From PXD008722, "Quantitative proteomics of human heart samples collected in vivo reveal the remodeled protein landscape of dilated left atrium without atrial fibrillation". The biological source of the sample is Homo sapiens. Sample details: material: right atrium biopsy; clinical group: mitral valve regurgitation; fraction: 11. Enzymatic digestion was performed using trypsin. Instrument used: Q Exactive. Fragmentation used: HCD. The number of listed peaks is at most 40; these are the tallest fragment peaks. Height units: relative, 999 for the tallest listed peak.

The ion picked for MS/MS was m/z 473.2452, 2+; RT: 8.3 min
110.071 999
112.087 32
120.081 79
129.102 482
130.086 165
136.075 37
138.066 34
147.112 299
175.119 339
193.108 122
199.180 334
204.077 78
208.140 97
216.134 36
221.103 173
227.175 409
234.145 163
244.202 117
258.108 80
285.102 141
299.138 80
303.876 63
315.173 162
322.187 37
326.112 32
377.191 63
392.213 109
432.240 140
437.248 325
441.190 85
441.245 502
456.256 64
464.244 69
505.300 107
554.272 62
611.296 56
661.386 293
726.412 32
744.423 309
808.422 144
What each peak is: {"y1 +K": 147.112, "y2 +S": 234.145, "y4 +GT": 392.213, "y5 +L": 505.300, "y7 +GV": 661.386, "y8 +M(ox)": 808.422, "b2 +HM(ox)": 285.102, "b4 +GV": 441.190, "b5 +L": 554.272, "b6 +G": 611.296, "y1-H2O": 129.102, "y1-NH3": 130.086, "y2-H2O": 216.134, "y8-CH4SO": 744.423, "b2-CH4SO": 221.103, "b4-CH4SO": 377.191, "prec-CH4SO++": 441.245, "prec-H2O++": 464.244, "Imm-H": 110.071}
Sequence: HM(ox)GVLGTSK
Match probability: 99%
Formula: C39H68N12O13S; Theoretical neutral mass: 944.4750 Da; Error: +0.9 ppm; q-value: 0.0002; Precursor neutral mass: 944.476 Da; Residues the ladder does not order: G3-V4